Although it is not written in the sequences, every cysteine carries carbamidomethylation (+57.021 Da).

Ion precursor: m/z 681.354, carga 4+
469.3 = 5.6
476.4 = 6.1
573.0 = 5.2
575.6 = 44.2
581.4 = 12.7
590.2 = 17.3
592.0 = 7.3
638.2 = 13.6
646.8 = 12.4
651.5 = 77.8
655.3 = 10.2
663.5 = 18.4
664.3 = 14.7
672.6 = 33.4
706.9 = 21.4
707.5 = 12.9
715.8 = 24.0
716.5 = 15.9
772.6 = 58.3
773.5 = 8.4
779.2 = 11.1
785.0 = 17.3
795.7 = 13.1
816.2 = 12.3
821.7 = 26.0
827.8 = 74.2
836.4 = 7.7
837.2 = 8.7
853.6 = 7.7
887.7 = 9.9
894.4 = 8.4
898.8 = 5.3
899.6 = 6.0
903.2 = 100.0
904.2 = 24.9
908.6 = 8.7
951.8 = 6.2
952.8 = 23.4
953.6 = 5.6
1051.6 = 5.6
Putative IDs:
1) LEQGDK[+8.0142]VTATQIEPAQHYTQPPPR[+10.0083] (highly likely)
Mods: a heavy SILAC label on K6 and a heavy SILAC label on R24
Formula: C106[13C]12H186N28[15N]6O39
Theoretical neutral mass: 2721.3841 Da
Explained intensity: 39%
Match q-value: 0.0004
Order taken from the database: L1-E2, G4-T10, P14-A15, Q16-Q20, P21-R24
Fragment assignments: y11(2+) 651.5; y22(3+) 827.8; y13(2+) 772.6; y12(2+) 715.8; y21(3+) 785.0; b11(2+) 590.2; b15(2+) 795.7; b12(2+) 646.8; y14(2+) 836.4; y4 476.4; b10 1051.6

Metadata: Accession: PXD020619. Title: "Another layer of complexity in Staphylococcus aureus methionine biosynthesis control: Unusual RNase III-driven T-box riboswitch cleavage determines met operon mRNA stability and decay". The sample is from Staphylococcus aureus subsp. aureus str. Newman. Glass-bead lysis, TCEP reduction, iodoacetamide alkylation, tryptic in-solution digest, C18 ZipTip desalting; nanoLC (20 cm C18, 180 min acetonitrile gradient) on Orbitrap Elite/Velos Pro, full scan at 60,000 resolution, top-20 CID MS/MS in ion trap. The protein sample was treated with trypsin for digestion. Fragment masses are of low resolution, good to about 0.5 m/z.